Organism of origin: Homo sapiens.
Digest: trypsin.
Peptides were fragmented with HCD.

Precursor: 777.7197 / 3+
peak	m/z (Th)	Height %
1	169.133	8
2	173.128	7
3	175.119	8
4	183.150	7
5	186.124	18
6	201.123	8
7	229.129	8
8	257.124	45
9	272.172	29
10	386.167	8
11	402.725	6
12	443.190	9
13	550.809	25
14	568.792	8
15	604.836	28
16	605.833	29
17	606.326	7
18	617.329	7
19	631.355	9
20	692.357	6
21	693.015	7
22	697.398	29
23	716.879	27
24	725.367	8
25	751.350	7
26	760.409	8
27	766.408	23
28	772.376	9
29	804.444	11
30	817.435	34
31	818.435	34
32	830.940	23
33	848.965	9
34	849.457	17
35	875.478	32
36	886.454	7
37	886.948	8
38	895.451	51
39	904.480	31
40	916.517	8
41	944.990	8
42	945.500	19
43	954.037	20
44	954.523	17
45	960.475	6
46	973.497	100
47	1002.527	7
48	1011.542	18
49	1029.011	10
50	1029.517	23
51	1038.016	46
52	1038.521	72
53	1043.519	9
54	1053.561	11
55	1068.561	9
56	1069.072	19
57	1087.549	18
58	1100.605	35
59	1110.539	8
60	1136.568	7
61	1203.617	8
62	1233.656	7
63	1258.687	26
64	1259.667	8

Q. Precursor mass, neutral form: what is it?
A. Computed: 2330.137 Da. Method: (m/z − 1.00728) × 3.

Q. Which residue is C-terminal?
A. That is arginine (R).

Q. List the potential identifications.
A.
1. (+43.01)-NVEGVEEVHELHVWQLAGSR (0.99)

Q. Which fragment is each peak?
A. 175.119 y1 | 229.129 a2 | 257.124 b2 | 386.167 b3 | 443.190 b4 | 631.355 y6 | 716.879 y12++ | 766.408 y13++ | 817.435 y7 | 818.435 y7 13C | 830.940 y14++ | 886.454 y15-H2O++ | 886.948 y15-NH3++ | 895.451 y15++ | 916.517 y8 | 944.990 y16++ | 973.497 y17++ | 1029.011 y18-H2O++ | 1029.517 y18-NH3++ | 1038.016 y18++ | 1038.521 y18++ 13C | 1053.561 y9 | 1087.549 y19++

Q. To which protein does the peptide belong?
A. Proton-coupled zinc antiporter SLC30A1 (SLC30A1, Q9Y6M5), residues 362 to 381.

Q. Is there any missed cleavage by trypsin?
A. No.